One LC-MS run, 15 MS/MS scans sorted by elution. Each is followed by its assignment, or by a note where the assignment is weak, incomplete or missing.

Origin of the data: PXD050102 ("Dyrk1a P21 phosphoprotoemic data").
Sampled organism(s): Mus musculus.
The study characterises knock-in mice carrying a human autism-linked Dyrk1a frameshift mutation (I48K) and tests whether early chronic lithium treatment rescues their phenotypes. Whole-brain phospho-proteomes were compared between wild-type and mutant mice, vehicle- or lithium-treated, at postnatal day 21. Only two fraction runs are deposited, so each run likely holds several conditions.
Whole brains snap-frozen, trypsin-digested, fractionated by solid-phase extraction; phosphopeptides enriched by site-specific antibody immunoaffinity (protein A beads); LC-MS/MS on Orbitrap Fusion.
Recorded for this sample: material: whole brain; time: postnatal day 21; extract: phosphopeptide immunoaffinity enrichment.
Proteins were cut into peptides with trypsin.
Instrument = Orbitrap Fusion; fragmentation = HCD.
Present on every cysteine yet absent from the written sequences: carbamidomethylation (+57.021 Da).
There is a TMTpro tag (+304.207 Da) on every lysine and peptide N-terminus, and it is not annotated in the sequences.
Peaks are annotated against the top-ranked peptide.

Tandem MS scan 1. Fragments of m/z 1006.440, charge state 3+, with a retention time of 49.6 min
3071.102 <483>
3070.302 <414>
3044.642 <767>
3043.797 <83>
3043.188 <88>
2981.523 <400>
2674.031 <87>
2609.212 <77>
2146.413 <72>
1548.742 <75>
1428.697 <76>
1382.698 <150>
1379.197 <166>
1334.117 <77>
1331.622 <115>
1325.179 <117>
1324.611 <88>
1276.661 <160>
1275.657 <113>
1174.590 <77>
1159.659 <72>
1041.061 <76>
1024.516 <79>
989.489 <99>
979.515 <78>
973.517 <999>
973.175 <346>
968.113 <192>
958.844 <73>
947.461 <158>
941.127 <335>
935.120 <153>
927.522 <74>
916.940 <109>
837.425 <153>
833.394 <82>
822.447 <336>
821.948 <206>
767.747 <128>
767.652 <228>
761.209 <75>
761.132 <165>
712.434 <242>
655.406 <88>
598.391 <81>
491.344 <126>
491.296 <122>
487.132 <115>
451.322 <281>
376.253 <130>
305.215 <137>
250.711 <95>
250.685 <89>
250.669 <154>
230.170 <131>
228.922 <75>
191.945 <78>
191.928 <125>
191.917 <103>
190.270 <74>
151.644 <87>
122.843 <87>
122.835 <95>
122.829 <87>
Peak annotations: {"451.322": "y1+ +K", "598.391": "y2+ +F", "655.406": "y3+ +G", "712.434": "y4+ +G", "927.522": "y6+ +SQ", "1174.590": "y8+ +CS", "1548.742": "y12+", "916.940": "y14++ +HF", "305.215": "tag ion"}
Peptide call: RS(+79.97)STSS(+79.97)DHFSASECSSQGGFK (speculative) / RSS(+79.97)TSS(+79.97)DHFSASECSSQGGFK (speculative) / RS(+79.97)STS(+79.97)SDHFSASECSSQGGFK (speculative) / RS(+79.97)S(+79.97)TSSDHFSASECSSQGGFK (speculative)
The fragments leave the site open.

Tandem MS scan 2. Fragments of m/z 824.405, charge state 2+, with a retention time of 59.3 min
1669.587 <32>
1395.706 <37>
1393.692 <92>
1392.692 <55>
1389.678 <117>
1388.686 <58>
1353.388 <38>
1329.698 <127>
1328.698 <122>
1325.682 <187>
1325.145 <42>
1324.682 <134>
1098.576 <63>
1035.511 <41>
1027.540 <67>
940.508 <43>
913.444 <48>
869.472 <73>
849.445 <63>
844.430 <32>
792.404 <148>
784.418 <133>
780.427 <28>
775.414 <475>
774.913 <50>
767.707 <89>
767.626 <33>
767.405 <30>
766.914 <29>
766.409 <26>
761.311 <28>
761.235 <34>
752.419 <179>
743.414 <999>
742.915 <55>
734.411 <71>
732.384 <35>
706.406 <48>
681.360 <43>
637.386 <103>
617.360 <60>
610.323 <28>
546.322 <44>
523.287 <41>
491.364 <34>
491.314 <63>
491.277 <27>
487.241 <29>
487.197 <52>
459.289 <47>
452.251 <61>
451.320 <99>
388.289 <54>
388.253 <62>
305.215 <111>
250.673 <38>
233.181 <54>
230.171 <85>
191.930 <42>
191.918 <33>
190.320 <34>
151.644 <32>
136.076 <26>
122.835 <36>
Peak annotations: {"451.320": "y1+ +K", "637.386": "y3+ +GE", "452.251": "b1+ +M(+15.99)", "523.287": "b2+ +A", "610.323": "b3+ +S", "681.360": "b4+ +A", "844.430": "b5+ +Y", "706.406": "y4-H3PO4+", "869.472": "y5-H3PO4+", "940.508": "y6-H3PO4+", "1027.540": "y7-H3PO4+", "1098.576": "y8-H3PO4+", "459.289": "b2-CH4SO+", "546.322": "b3-CH4SO+", "617.360": "b4-CH4SO+", "780.427": "b5-CH4SO+", "913.444": "b6-H3PO4+", "775.414": "parent-H3PO4++", "792.404": "parent-CH4SO++", "136.076": "imm. Y", "305.215": "tag ion"}
Peptide call: M(+15.99)ASAYS(+79.97)GEK (firm)

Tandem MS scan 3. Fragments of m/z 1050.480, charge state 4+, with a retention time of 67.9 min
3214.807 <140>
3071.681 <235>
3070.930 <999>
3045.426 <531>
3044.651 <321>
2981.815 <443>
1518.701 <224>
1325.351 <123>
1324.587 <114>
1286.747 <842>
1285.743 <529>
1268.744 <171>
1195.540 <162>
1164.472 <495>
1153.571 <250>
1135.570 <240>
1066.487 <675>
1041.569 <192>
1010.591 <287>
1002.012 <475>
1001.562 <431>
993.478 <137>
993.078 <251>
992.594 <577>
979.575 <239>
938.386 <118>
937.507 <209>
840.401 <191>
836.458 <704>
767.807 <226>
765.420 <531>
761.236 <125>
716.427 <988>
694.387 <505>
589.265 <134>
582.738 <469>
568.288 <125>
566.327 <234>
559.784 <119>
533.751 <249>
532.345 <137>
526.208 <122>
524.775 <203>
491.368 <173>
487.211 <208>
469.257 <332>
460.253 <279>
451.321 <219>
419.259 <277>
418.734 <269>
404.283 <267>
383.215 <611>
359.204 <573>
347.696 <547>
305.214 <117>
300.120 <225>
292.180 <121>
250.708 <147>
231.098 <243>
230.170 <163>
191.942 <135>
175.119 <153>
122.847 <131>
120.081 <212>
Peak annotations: {"175.119": "y1+ +R", "359.204": "y3+ +PS", "526.208": "y4+ +S(+79.97)", "938.386": "y8+", "1164.472": "y10+ +PE", "582.738": "y10++", "419.259": "b1+ +N", "566.327": "b2+ +F", "694.387": "b3+ +Q", "765.420": "b4+ +A", "836.458": "b5+ +A", "937.507": "b6+ +T", "1153.571": "b8+ +ES", "840.401": "y8-H3PO4+", "1066.487": "y10-H3PO4+", "533.751": "y10-H3PO4++", "1195.540": "y11-H3PO4+", "1324.587": "y12-H3PO4+", "1135.570": "b8-H2O+", "120.081": "imm. F", "305.214": "tag ion"}
Peptide call: NFQAATESISNSENIHNGSLEQTEEPETSSHS(+79.97)PSR (fair) / NFQAATESISNSENIHNGSLEQTEEPETSS(+79.97)HSPSR (speculative)
The fragments leave the site open.

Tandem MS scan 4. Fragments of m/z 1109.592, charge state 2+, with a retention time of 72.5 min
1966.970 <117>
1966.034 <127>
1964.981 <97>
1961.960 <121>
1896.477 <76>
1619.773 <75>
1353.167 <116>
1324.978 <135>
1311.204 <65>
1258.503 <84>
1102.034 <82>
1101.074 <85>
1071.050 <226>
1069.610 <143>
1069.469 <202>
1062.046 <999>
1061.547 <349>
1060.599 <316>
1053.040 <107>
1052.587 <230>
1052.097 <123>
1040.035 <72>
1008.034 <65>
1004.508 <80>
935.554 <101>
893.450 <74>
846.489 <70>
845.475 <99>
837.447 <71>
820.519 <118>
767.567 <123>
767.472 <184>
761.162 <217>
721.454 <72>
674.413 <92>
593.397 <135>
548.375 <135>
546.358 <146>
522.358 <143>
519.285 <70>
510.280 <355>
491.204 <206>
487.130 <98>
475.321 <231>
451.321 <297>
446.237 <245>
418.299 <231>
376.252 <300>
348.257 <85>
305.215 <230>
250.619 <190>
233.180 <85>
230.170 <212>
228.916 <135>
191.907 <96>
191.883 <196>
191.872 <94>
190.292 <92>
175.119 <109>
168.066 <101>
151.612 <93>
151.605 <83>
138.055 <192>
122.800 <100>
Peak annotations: {"451.321": "y1+ +K", "522.358": "y2+ +A", "593.397": "y3+ +A", "721.454": "y4+ +Q", "820.519": "y5+ +V", "935.554": "y6+ +D", "376.252": "b1+ +A", "475.321": "b2+ +V", "546.358": "b3+ +A", "674.413": "b4+ +Q", "845.475": "b6+ +GN", "348.257": "a1+", "1060.599": "parent-H3PO4++", "1101.074": "parent-NH3++", "305.215": "tag ion"}
Peptide call: AVAQGNLS(+79.97)SADVQAAK (fair) / AVAQGNLSS(+79.97)ADVQAAK (speculative)
The fragments leave the site open.

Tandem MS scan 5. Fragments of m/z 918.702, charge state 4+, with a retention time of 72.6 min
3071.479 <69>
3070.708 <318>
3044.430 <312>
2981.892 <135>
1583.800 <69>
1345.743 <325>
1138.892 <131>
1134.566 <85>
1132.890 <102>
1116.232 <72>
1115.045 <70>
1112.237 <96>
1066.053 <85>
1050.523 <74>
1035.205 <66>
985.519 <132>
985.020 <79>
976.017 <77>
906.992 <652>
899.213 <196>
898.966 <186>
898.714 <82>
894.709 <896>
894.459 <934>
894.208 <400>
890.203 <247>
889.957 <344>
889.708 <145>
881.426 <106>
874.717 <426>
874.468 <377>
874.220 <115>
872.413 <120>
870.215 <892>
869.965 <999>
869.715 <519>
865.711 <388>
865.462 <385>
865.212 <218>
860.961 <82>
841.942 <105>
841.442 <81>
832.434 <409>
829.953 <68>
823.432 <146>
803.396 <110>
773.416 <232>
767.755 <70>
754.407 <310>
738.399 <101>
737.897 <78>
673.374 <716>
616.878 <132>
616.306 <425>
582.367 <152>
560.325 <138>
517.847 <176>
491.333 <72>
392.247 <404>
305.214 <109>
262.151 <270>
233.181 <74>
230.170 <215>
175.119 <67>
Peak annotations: {"175.119": "y1+ +R", "262.151": "y2+ +S", "616.306": "y5+ +PQE", "560.325": "y7++ +AK", "1345.743": "y9+ +PE", "673.374": "y9++", "737.897": "y10++ +E", "773.416": "y11++ +A", "829.953": "y12++ +L", "906.992": "y14++ +PG", "392.247": "b1+ +S", "517.847": "b4++ +PLK", "582.367": "b5++ +E", "803.396": "b8++ +S(+79.97)CD", "985.020": "y16-H3PO4++", "616.878": "b6-H3PO4++", "754.407": "b8-H3PO4++", "881.426": "b10-H3PO4++", "1050.523": "b14-H3PO4++", "1115.045": "b15-H3PO4++", "894.208": "parent-H3PO4++++", "305.214": "tag ion", "738.399": "y10++ iso1", "894.459": "parent-H3PO4++++ iso1", "894.709": "parent-H3PO4++++ iso2", "985.519": "y16-H3PO4++ iso1"}
Peptide call: SPLKES(+79.97)CDSS(+79.97)PGLAEPEAKPQESR (fair) / SPLKES(+79.97)CDS(+79.97)SPGLAEPEAKPQESR (speculative)
The fragments leave the site open.

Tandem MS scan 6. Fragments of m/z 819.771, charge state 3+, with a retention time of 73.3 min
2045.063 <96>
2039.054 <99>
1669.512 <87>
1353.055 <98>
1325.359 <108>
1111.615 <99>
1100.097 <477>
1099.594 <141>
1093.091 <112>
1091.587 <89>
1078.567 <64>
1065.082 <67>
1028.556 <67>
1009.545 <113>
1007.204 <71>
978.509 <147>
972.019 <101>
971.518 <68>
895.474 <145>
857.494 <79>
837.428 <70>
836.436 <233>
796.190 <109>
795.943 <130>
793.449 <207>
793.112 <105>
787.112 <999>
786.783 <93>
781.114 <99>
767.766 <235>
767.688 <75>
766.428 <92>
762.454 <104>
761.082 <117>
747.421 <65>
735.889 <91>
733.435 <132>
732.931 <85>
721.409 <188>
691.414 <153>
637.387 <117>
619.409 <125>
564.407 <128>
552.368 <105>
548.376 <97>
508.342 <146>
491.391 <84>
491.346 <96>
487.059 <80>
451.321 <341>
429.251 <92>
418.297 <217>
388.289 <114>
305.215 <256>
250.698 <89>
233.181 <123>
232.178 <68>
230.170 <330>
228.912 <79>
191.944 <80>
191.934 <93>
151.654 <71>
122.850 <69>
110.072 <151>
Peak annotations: {"451.321": "y1+ +K", "508.342": "y2+ +G", "637.387": "y3+ +E", "766.428": "y4+ +E", "895.474": "y5+ +E", "418.297": "b1+ +L", "721.409": "b4+ +STD", "836.436": "b5+ +D", "691.414": "b7++ +LK", "978.509": "y6-H3PO4+", "762.454": "y8-H3PO4++", "971.518": "y12-H3PO4++", "732.931": "b8-H3PO4++", "837.428": "b9-H2O++", "787.112": "parent-H3PO4+++", "305.215": "tag ion", "733.435": "b8-H3PO4++ iso1", "972.019": "y12-H3PO4++ iso1"}
Peptide call: LSTDDLKT(+79.97)EEEGK (firm)

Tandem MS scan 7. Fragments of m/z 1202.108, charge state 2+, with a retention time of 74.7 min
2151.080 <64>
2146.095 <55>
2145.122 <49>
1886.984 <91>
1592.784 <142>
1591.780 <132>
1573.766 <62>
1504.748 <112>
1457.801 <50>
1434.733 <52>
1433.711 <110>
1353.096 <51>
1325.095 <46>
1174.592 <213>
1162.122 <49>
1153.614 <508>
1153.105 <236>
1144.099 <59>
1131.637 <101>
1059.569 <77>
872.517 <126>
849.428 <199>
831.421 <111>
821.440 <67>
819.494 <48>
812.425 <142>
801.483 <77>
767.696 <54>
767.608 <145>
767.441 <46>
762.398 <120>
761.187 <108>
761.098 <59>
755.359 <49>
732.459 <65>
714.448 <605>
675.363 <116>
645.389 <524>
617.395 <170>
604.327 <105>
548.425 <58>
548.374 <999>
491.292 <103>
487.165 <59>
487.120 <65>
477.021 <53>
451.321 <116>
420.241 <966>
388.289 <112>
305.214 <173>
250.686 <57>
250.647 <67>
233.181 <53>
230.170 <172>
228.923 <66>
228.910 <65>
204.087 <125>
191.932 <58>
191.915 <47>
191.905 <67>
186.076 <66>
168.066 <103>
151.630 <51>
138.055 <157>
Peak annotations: {"451.321": "y1+ +K", "548.374": "y2+ +P", "812.425": "y4+ +PS(+79.97)", "420.241": "b1+ +D", "604.327": "b3+ +PS", "675.363": "b4+ +A", "762.398": "b5+ +S", "849.428": "b6+ +S", "1059.569": "b8+ +PL", "1174.592": "b9+ +D", "1433.711": "b12+ +STA", "1504.748": "b13+ +A", "1591.780": "b14+ +S", "617.395": "y3-H3PO4+", "714.448": "y4-H3PO4+", "801.483": "y5-H3PO4+", "872.517": "y6-H3PO4+", "1131.637": "y9-H3PO4+", "831.421": "b6-H2O+", "1573.766": "b14-H2O+", "1153.105": "parent-H3PO4++", "305.214": "tag ion", "1153.614": "parent-H3PO4++ iso1", "1592.784": "b14+ iso1"}
Peptide call: DPSASSPLDSTAASPS(+79.97)PK (firm)

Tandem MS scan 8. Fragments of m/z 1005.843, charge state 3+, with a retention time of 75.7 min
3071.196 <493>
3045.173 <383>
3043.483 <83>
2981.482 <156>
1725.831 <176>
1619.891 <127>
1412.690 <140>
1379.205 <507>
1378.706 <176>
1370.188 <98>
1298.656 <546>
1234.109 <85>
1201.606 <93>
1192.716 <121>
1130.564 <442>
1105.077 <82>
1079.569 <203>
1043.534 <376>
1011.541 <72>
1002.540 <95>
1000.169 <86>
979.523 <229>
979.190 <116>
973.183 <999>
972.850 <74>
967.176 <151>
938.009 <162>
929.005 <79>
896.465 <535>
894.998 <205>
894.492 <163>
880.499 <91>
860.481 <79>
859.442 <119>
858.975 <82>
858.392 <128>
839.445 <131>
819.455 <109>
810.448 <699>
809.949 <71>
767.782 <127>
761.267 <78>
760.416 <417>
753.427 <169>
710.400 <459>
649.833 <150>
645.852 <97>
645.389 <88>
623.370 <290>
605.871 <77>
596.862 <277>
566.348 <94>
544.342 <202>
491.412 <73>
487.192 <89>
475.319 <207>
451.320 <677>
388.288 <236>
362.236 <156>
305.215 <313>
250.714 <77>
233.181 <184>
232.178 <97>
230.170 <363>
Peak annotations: {"451.320": "y1+ +K", "566.348": "y2+ +D", "623.370": "y3+ +G", "710.400": "y4+ +S", "839.445": "y5+ +E", "896.465": "y6+ +G", "1043.534": "y7+ +F", "1130.564": "y8+ +S", "1201.606": "y9+ +A", "1298.656": "y10+ +P", "649.833": "y10++", "1412.690": "y11+ +N", "1725.831": "y14+ +PSE", "1079.569": "y15++ +K", "362.236": "b1+ +G", "475.319": "b2+ +I", "858.392": "b5+ +S(+79.97)TD", "645.852": "b6++ +K", "859.442": "b10++", "544.342": "b3-H3PO4+", "645.389": "b4-H3PO4+", "760.416": "b5-H3PO4+", "1192.716": "b6-H3PO4+", "596.862": "b6-H3PO4++", "753.427": "b9-H3PO4++", "1619.891": "b10-H3PO4+", "810.448": "b10-H3PO4++", "858.975": "b11-H3PO4++", "894.492": "b12-H3PO4++", "938.009": "b13-H3PO4++", "1011.541": "b14-H3PO4++", "1234.109": "b19-H3PO4++", "973.183": "parent-H3PO4+++", "1000.169": "parent-NH3+++", "305.215": "tag ion", "894.998": "b12-H3PO4++ iso1"}
Peptide call: GIS(+79.97)TDKPSENPASFGESGDK (good)

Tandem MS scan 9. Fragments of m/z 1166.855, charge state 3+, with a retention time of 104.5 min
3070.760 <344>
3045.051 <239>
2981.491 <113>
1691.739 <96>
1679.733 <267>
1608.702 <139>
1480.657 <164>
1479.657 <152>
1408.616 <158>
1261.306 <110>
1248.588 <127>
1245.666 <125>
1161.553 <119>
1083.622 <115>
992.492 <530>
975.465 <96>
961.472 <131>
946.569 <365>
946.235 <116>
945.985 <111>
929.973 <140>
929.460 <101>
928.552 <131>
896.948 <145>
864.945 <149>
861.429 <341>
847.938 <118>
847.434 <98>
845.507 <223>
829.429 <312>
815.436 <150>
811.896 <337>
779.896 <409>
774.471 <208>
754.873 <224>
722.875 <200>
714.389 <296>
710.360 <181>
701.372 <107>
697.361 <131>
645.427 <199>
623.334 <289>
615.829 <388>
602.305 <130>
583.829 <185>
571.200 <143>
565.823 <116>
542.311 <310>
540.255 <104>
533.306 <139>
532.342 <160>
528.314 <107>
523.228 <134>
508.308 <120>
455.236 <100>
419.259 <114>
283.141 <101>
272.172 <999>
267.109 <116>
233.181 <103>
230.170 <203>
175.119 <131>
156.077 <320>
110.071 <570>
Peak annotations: {"175.119": "y1+ +R", "272.172": "y2+ +P", "419.259": "b1+ +N", "532.342": "b2+ +I", "645.427": "b3+ +I", "774.471": "b4+ +E", "845.507": "b5+ +A", "1083.622": "b7+ +TH", "542.311": "b7++", "615.829": "b8++ +M(+15.99)", "697.361": "b9++ +Y", "754.873": "b10++ +D", "811.896": "b11++ +N", "861.429": "b12++ +V", "896.948": "b13++ +A", "961.472": "b14++ +E", "455.236": "y4-H3PO4+", "602.305": "y5-H3PO4+", "701.372": "y6-H3PO4+", "1161.553": "y10-H3PO4+", "1248.588": "y11-H3PO4+", "1408.616": "y12-H3PO4+", "1479.657": "y13-H3PO4+", "1608.702": "y14-H3PO4+", "1679.733": "y15-H3PO4+", "928.552": "b6-H2O+", "533.306": "b7-H2O++", "110.071": "imm. H", "1480.657": "y13-H3PO4+ iso1"}
Peptide call: NIIEATHM(+15.99)YDNVAEACSTTEEVFNS(+79.97)PR (firm)

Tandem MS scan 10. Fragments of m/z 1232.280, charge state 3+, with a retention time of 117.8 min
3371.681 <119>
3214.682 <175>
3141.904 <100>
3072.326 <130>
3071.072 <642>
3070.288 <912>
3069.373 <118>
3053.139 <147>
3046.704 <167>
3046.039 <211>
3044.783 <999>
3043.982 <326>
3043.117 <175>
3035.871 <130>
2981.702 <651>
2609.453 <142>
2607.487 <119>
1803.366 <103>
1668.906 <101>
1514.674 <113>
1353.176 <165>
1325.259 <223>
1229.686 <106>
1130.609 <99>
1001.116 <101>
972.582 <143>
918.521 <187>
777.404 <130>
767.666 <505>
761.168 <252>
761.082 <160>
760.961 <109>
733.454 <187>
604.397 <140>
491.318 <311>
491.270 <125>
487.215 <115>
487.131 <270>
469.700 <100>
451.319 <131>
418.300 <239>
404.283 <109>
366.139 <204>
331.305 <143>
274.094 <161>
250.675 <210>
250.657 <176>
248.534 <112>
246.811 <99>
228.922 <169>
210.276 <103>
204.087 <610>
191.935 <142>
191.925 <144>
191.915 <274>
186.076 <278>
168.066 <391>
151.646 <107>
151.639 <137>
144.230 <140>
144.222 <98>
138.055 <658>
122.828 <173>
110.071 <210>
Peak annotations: {"733.454": "y4+", "972.582": "y7+ +PAA", "418.300": "b1+ +L", "604.397": "b3+ +SV", "918.521": "b6+ +GEQ", "1130.609": "b8+ +PD", "1229.686": "b9+ +V", "110.071": "imm. H"}
Peptide call: LSVGEQPDVAHDPYEFLQS(+79.97)PEPAAPAKN (tentative) / LSVGEQPDVAHDPY(+79.97)EFLQSPEPAAPAKN (tentative)
The fragments leave the site open.

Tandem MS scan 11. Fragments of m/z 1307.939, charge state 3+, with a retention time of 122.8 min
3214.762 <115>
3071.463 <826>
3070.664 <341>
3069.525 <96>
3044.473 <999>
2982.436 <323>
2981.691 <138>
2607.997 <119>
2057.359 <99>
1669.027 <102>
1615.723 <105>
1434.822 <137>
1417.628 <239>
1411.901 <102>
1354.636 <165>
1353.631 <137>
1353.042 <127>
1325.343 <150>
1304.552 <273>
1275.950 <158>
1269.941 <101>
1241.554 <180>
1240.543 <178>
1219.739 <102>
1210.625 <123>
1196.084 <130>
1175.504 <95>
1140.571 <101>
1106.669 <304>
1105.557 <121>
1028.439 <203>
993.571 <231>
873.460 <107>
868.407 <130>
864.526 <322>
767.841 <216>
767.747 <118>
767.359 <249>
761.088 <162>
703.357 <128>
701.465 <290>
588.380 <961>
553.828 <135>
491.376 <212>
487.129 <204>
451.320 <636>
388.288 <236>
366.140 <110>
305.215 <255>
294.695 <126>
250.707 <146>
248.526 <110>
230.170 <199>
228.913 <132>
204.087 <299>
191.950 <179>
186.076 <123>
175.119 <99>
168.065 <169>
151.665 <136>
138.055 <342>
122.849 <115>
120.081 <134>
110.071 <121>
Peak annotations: {"451.320": "y1+ +K", "588.380": "y2+ +H", "294.695": "y2++", "701.465": "y3+ +I", "864.526": "y4+ +Y", "993.571": "y5+ +E", "1106.669": "y6+ +L", "553.828": "y6++", "1219.739": "y7+ +I", "1434.822": "y9+ +SQ", "1105.557": "y16++", "767.359": "b4+", "868.407": "b5+ +T", "1028.439": "b6+ +C", "1175.504": "b7+ +F", "1304.552": "b8+ +E", "1417.628": "b9+ +I", "703.357": "b4-CH4SO+", "1240.543": "b8-CH4SO+", "1353.631": "b9-CH4SO+", "110.071": "imm. H", "120.081": "imm. F", "305.215": "tag ion", "1241.554": "b8-CH4SO+ iso1", "1354.636": "b9-CH4SO+ iso1"}
Peptide call: AM(+15.99)EDTCFEIQS(+79.97)PSCTDSQSQILEYIHK (good)

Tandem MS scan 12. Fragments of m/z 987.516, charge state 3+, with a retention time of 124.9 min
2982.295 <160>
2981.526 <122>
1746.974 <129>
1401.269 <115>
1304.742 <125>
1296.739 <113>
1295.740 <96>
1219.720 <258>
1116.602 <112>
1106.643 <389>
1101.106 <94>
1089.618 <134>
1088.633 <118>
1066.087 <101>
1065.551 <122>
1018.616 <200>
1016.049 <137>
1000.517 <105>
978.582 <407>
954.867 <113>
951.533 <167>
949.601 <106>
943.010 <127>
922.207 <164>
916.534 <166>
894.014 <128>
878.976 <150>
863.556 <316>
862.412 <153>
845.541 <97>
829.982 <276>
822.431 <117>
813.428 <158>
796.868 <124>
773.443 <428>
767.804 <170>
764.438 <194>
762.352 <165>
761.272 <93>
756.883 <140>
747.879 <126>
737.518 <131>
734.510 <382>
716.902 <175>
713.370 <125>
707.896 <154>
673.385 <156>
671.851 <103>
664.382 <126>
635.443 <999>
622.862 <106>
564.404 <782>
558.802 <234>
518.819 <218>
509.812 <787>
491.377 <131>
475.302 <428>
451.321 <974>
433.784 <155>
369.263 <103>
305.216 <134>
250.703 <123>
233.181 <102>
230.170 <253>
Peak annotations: {"451.321": "y1+ +K", "564.404": "y2+ +L", "635.443": "y3+ +A", "734.510": "y4+ +V", "863.556": "y5+ +E", "978.582": "y6+ +D", "1106.643": "y7+ +Q", "1219.720": "y8+ +I", "1746.974": "y13+", "737.518": "b1+ +K", "369.263": "b1++", "433.784": "b2++ +E", "845.541": "y5-H2O+", "1088.633": "y7-H2O+", "1089.618": "y7-NH3+", "949.601": "b3-H3PO4+", "475.302": "b3-H3PO4++", "1116.602": "b4-H3PO4+", "558.802": "b4-H3PO4++", "671.851": "b6-H3PO4++", "762.352": "b7-H2O++", "822.431": "b9-H3PO4++", "862.412": "b9-H2O++", "878.976": "b10-H3PO4++", "943.010": "b11-H3PO4++", "1000.517": "b12-H3PO4++", "954.867": "parent-H3PO4+++", "305.216": "tag ion"}
Peptide call: KET(+79.97)S(+79.97)PETSLIQDEVALK (firm)

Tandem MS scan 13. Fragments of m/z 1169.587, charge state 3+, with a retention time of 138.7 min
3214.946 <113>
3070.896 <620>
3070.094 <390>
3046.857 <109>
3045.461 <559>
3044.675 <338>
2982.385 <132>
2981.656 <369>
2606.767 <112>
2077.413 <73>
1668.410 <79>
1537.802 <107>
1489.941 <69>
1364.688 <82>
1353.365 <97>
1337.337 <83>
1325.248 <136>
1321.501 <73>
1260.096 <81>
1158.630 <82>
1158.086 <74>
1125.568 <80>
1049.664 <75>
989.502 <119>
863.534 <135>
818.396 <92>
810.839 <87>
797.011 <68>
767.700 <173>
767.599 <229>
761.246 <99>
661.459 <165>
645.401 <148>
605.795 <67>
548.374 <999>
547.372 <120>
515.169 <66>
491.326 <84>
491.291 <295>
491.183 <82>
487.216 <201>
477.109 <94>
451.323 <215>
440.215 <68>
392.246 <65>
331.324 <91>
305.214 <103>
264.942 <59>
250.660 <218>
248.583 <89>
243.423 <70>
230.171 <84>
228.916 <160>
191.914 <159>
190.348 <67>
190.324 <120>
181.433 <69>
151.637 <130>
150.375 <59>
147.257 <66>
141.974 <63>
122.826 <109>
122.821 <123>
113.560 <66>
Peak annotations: {"451.323": "y1+ +K", "548.374": "y2+ +P", "661.459": "y3+ +L", "863.534": "y5+ +AM", "392.246": "b1+ +S", "645.401": "b3+ +PR", "605.795": "b8++", "810.839": "b11++ +S(+79.97)QD", "818.396": "b12-H3PO4++", "440.215": "internal PEVN", "305.214": "tag ion"}
Peptide call: SPRPSS(+79.97)VDS(+79.97)QDLPEVNVGDTVAMLPK (tentative) / SPRPS(+79.97)SVDS(+79.97)QDLPEVNVGDTVAMLPK (tentative)
The fragments leave the site open.

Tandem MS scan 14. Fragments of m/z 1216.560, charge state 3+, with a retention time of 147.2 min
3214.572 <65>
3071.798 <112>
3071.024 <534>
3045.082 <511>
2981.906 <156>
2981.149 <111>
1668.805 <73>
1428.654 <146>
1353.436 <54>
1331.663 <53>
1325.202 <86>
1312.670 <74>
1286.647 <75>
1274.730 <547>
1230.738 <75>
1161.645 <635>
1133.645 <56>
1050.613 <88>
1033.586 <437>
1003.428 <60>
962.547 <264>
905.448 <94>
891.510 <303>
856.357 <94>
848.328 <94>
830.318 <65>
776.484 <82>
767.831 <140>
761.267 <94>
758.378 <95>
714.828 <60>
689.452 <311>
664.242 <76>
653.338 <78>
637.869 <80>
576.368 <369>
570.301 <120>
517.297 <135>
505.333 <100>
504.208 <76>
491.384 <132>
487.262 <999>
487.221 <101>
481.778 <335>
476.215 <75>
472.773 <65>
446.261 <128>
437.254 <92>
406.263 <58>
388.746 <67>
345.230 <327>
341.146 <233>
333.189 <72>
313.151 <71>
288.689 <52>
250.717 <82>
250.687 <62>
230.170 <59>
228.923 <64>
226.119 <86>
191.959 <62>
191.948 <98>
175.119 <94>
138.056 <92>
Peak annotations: {"175.119": "y1+ +R", "333.189": "y3+ +GT", "487.262": "y5+ +PG", "856.357": "y8+ +STT(+79.97)", "1003.428": "y9+ +F", "1428.654": "y14+", "714.828": "y14++", "406.263": "b1+ +T", "505.333": "b2+ +V", "576.368": "b3+ +A", "689.452": "b4+ +I", "776.484": "b5+ +S", "891.510": "b6+ +D", "962.547": "b7+ +A", "1033.586": "b8+ +A", "1161.645": "b9+ +Q", "1274.730": "b10+ +L", "570.301": "y6-H3PO4+", "758.378": "y8-H3PO4+", "905.448": "y9-H3PO4+", "1133.645": "a9+", "226.119": "internal PQ", "313.151": "internal PGGT", "341.146": "internal PQD", "504.208": "internal PQDY", "664.242": "internal PQDYC"}
Peptide call: TVAISDAAQLPQDYCTT(+79.97)PGGTLFSTT(+79.97)PGGTR (fair) / TVAISDAAQLPQDY(+79.97)CTTPGGTLFSTT(+79.97)PGGTR (speculative) / TVAISDAAQLPQDYCT(+79.97)TPGGTLFSTT(+79.97)PGGTR (speculative)
The fragments leave the site open.

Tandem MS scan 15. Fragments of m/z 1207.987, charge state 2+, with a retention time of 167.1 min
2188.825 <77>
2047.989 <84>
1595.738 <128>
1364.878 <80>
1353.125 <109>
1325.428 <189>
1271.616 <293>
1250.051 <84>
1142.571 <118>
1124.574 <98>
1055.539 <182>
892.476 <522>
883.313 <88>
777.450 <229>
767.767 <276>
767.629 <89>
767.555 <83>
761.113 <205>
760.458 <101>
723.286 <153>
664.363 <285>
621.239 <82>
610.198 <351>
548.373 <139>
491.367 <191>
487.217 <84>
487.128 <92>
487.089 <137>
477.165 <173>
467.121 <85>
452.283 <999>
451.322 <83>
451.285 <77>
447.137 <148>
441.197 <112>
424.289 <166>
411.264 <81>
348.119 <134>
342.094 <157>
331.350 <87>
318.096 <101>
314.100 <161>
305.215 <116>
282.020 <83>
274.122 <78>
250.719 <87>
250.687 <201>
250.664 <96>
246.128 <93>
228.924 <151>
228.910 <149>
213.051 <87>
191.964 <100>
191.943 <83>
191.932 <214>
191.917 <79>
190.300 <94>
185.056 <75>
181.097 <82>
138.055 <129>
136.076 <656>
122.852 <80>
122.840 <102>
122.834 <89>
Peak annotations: {"452.283": "b1+ +F", "664.363": "b3+ +PD", "777.450": "b4+ +L", "892.476": "b5+ +D", "1055.539": "b6+ +Y", "1142.571": "b7+ +S", "1271.616": "b8+ +E", "447.137": "y4-H3PO4+", "610.198": "y5-H3PO4+", "723.286": "y6-H3PO4+", "883.313": "y7-H3PO4+", "424.289": "a1+", "246.128": "internal CL-CO", "274.122": "internal CL", "441.197": "internal PDLD", "136.076": "imm. Y", "305.215": "tag ion"}
Peptide call: FPDLDYSEYCLYS(+79.97)DED (firm)